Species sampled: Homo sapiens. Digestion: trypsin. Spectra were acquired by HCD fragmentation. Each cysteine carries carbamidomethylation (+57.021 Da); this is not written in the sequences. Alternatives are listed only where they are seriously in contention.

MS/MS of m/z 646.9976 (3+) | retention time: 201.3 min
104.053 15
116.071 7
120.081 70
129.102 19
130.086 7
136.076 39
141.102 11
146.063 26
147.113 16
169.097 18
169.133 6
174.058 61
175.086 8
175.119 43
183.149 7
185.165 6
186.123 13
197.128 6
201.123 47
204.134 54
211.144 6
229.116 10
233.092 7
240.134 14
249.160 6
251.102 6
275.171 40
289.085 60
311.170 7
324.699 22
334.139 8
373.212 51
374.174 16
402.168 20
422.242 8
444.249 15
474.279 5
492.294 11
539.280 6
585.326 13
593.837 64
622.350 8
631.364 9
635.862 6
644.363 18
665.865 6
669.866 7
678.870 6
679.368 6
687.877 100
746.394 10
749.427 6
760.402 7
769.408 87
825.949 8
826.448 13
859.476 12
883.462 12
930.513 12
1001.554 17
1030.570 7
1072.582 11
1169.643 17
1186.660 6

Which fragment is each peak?
175.119 is y_1 | 492.294 is y_4 | 324.699 is y_5^2 | 474.279 is y_8^2 | 1186.660 is y_11 | 593.837 is y_11^2 | 644.363 is y_12^2 | 687.877 is y_13^2 | 769.408 is y_14^2 | 825.949 is y_15^2 | 883.462 is y_16^2 | 174.058 is b_1 | 289.085 is b_2 | 402.168 is b_3 | 631.364 is y_5-17 | 746.394 is y_6-17 | 373.212 is y_6-18^2 | 859.476 is y_7-17 | 930.513 is y_8-17 | 1001.554 is y_9-17 | 1072.582 is y_10-17 | 1169.643 is y_11-17 | 585.326 is y_11-17^2 | 678.870 is y_13-18^2 | 679.368 is y_13-17^2 | 760.402 is y_14-18^2 | 146.063 is a_1 | 374.174 is a_3 | 141.102 is internal-PA-28 | 169.097 is internal-PA | 201.123 is internal-DL-28 | 229.116 is internal-DL | 233.092 is internal-YS-18 | 240.134 is internal-PAA | 251.102 is internal-YS | 311.170 is internal-PAAA | 539.280 is internal-PAAALD | 104.053 is immonium M | 120.081 is immonium F | 136.076 is immonium Y | 826.448 is y_15^2 13C

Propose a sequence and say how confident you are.
[Acetyl]-MDLYSTPAAALDRFVAR [confident]